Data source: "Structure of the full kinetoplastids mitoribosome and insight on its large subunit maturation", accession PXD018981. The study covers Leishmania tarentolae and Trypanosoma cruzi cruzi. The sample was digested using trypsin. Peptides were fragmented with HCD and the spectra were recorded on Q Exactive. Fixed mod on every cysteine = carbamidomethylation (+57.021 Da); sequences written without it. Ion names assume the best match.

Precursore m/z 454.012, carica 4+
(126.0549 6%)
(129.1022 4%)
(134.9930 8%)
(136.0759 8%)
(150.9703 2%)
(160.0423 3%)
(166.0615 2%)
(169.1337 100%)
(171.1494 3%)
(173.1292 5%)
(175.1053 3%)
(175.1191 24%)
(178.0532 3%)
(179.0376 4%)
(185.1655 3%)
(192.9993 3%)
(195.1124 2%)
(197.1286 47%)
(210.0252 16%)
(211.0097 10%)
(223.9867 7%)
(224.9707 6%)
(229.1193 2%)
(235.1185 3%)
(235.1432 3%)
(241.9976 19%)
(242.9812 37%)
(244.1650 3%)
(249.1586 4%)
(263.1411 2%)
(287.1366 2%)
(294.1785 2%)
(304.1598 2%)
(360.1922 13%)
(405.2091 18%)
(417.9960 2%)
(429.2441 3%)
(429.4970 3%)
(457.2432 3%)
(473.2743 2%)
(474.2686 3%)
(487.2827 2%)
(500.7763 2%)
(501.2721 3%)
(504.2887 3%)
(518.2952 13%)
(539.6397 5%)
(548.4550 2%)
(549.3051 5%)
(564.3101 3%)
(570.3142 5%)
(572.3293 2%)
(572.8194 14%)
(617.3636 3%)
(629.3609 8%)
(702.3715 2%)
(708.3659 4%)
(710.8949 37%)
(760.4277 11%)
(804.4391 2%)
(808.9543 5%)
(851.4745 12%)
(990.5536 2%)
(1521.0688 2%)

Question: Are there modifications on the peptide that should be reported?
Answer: No modification to report.

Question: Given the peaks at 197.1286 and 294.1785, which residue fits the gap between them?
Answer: The distance between the peaks is 97.0499, which fits the residue mass of proline (P), 97.0528.

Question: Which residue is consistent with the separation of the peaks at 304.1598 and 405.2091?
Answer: It works out to 101.0493, which fits threonine (T) (residue mass 101.0477).

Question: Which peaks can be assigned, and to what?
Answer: 175.1191 y1 +R, 304.1598 y2 +E, 405.2091 y3 +T, 518.2952 y4 +L, 617.3636 y5 +V, 851.4745 y7 +PH, 504.2887 y8^2 +R, 572.8194 y9^2 +H, 629.3609 y10^2 +I, 710.8949 y11^2 +Y, 474.2686 y11^3, 760.4277 y12^2 +V, 808.9543 y13^2 +P, 539.6397 y13^3, 429.2441 y14^4 +P, 197.1286 b2 +VP, 294.1785 b3 +P, 287.1366 y2-NH3, 501.2721 y4-NH3, 990.5536 y8-NH3, 564.3101 y9-NH3^2, 473.2743 b8-NH3^2, 169.1337 a2, 195.1124 internal PP, 235.1185 internal PH, 235.1432 internal VY-CO, 263.1411 internal VY, 360.1922 internal PVY, 457.2432 internal PPVY, 570.3142 internal YIHR, 136.0759 Imm-Y, 429.4970 y14^4 M+1

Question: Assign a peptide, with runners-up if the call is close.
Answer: VPPVYIHRPHVLTER
ID confidence: firm